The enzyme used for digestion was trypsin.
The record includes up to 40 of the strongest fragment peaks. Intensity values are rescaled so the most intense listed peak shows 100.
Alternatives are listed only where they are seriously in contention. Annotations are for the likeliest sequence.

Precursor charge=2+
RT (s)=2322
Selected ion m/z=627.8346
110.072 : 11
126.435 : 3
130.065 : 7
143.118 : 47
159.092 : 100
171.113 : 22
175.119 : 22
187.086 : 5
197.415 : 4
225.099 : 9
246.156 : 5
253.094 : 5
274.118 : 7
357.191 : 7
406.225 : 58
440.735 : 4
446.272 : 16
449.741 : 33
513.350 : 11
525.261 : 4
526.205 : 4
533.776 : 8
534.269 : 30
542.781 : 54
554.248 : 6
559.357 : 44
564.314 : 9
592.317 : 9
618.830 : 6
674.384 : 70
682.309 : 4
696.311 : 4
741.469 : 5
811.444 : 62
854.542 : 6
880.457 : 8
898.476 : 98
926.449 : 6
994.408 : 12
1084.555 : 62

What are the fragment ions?
mz,ion
175.119,y1 +R
246.156,y2 +A
446.272,y4 +SL
559.357,y5 +L
674.384,y6 +D
811.444,y7 +H
406.225,y7^2+
898.476,y8 +S
449.741,y8^2+
1084.555,y9 +W
542.781,y9^2+
592.317,y10^2+ +V
171.113,b2 +AV
357.191,b3 +W
696.311,b6 +SHD
880.457,y8-H2O
440.735,y8-H2O^2+
533.776,y9-H2O^2+
534.269,y9-NH3^2+
143.118,a2
618.830,precursor-H2O^2+
225.099,internal-SH
253.094,internal-HD
274.118,internal-WS
526.205,internal-WSHD
110.072,immonium H
159.092,immonium W

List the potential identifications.
AVWSHDLSLAR, probability 0.99

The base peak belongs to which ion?
m/z 159.092, ion immonium W, the immonium ion of tryptophan.

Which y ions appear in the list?
y1, y2, y4, y5, y6, y7, y8, y9 and y10.

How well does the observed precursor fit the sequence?
From the calculated m/z, 627.8331, an error of +2.4 ppm follows.